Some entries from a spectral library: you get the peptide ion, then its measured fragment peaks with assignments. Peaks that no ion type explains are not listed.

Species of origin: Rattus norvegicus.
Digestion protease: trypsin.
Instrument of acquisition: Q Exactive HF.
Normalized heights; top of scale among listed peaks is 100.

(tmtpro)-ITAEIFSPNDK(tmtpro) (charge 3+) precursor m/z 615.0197
> 120.081|64 "imm(F)"
> 157.097|6 "internal SP-CO"
> 167.082|9 "internal SP-H2O"
> 185.092|6 "internal SP"
> 212.103|6 "internal PN"
> 305.215|14 "cleaved tag"
> 418.299|15 "b1"
> 451.320|43 "y1"
> 519.346|9 "b2"
> 566.347|37 "y2"
> 590.384|16 "b3"
> 663.363|7 "y3-NH3"
> 680.390|29 "y3"
> 691.431|8 "a4"
> 719.427|100 "b4"
> 760.416|10 "y4-NH3"
> 777.443|58 "y4"
> 832.511|51 "b5"
> 864.475|15 "y5"
> 979.579|11 "b6"
Confidence: almost certain

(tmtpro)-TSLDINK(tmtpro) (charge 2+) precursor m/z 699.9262
> 305.215|12 "cleaved tag"
> 378.267|2 "a1"
> 406.262|12 "b1"
> 451.320|14 "y1"
> 493.294|8 "b2"
> 548.336|2 "y2-NH3"
> 565.363|18 "y2"
> 578.383|4 "a3"
> 606.378|7 "b3"
> 678.447|20 "y3"
> 690.921|4 "precursor-H2O++"
> 691.412|3 "precursor-NH3++"
> 721.405|45 "b4"
> 793.474|12 "y4"
> 806.495|2 "a5"
> 834.490|15 "b5"
> 906.558|5 "y5"
> 948.532|11 "b6"
> 993.591|11 "y6"
> 1398.845|100 "precursor"
Confidence: almost certain

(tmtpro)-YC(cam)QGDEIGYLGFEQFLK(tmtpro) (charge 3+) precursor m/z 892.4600
> 120.081|25 "imm(F)"
> 136.076|48 "imm(Y)"
> 177.102|8 "internal GF-CO"
> 205.097|6 "internal GF"
> 240.098|7 "internal EQ-H2O"
> 258.108|6 "internal EQ"
> 277.118|6 "internal FE"
> 305.215|7 "cleaved tag"
> 451.320|73 "y1"
> 468.278|15 "b1"
> 564.404|60 "y2"
> 628.309|16 "b2"
> 711.473|47 "y3"
> 756.367|20 "b3"
> 813.388|15 "b4"
> 821.520|7 "y4-H2O"
> 822.505|10 "y4-NH3"
> 839.531|21 "y4"
> 928.416|47 "b5"
> 968.574|16 "y5"
> 1029.463|8 "a6"
> 1057.459|100 "b6"
> 1115.643|8 "y6"
> 1142.548|7 "a7"
> 1170.543|45 "b7"
> 1172.665|26 "y7"
> 1209.553|11 "b8-H2O"
> 1227.565|91 "b8"
> 1285.750|6 "y8"
> 1362.634|12 "a9"
> 1390.629|35 "b9"
> 1503.712|14 "b10"
> 1560.735|10 "b11"
Confidence: almost certain

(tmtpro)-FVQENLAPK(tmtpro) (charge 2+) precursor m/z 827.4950
> 305.214|11 "cleaved tag"
> 424.288|11 "a1"
> 451.320|14 "y1"
> 452.283|30 "b1"
> 523.356|4 "a2"
> 548.373|100 "y2"
> 551.351|21 "b2"
> 619.410|23 "y3"
> 679.410|17 "b3"
> 732.494|6 "y4"
> 780.458|4 "a4"
> 808.453|20 "b4"
> 846.537|7 "y5"
> 894.501|5 "a5"
> 922.495|36 "b5"
> 975.579|5 "y6"
> 1007.585|10 "a6"
> 1035.580|38 "b6"
> 1078.624|3 "a7"
> 1089.591|4 "b7-NH3"
> 1103.639|5 "y7"
> 1106.617|48 "b7"
> 1202.708|4 "y8"
> 1653.993|59 "precursor"
Confidence: almost certain

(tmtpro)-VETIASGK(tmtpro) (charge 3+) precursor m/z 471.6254
> 117.066|3 "internal SG-CO"
> 145.061|5 "internal SG"
> 159.076|4 "internal AS"
> 305.214|10 "cleaved tag"
> 376.288|4 "a1"
> 404.283|19 "b1"
> 451.320|46 "y1"
> 505.330|7 "a2"
> 508.341|44 "y2"
> 533.325|36 "b2"
> 577.364|3 "y3-H2O"
> 595.373|42 "y3"
> 606.378|10 "a3"
> 616.362|42 "b3-H2O"
> 634.373|100 "b3"
> 648.400|10 "y4-H2O"
> 666.411|22 "y4"
> 719.462|6 "a4"
> 729.447|7 "b4-H2O"
> 747.457|18 "b4"
> 818.494|5 "b5"
Confidence: almost certain